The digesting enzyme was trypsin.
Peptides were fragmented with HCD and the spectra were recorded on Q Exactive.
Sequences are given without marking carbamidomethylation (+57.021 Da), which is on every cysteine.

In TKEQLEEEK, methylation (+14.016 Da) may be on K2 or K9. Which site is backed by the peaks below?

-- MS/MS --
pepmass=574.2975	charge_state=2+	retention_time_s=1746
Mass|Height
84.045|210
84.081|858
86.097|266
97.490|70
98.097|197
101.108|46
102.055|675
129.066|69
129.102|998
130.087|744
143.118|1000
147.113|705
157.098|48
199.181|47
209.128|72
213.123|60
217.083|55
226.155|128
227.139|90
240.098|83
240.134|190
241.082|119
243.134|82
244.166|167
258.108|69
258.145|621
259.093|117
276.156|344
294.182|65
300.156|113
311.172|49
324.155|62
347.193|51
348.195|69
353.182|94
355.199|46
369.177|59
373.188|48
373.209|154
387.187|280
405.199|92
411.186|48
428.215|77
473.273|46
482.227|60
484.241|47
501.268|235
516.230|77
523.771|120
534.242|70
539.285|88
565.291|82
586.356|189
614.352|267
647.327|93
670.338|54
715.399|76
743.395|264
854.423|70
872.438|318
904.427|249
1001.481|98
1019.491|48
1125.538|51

The modification must be on K2, not on K9, to fit y1 at 147.113, y2 at 276.156 and b7 at 872.438. Result: site K2, TK[+14.0157]EQLEEEK.

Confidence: 90%
Peak identities: 84.045 immonium E-H2O, 84.081 immonium K-NH3, 86.097 immonium L/I, 101.108 immonium K, 102.055 immonium E, 129.102 y1-H2O, 130.087 y1-NH3, 147.113 y1, 226.155 b2-H2O, 227.139 b2-NH3, 240.098 int. EQ-H2O, 241.082 int. EE-H2O, 243.134 int. LE, 244.166 b2, 258.108 int. EQ, 258.145 y2-H2O, 259.093 int. EE, 276.156 y2, 355.199 b3-H2O, 373.209 b3, 387.187 y3-H2O, 405.199 y3, 473.273 a4, 484.241 b4-NH3, 501.268 b4, 516.230 y4-H2O, 523.771 y8++, 534.242 y4, 565.291 precursor-H2O++, 586.356 a5, 614.352 b5, 647.327 y5, 715.399 a6, 743.395 b6, 854.423 b7-H2O, 872.438 b7, 904.427 y7, 1001.481 b8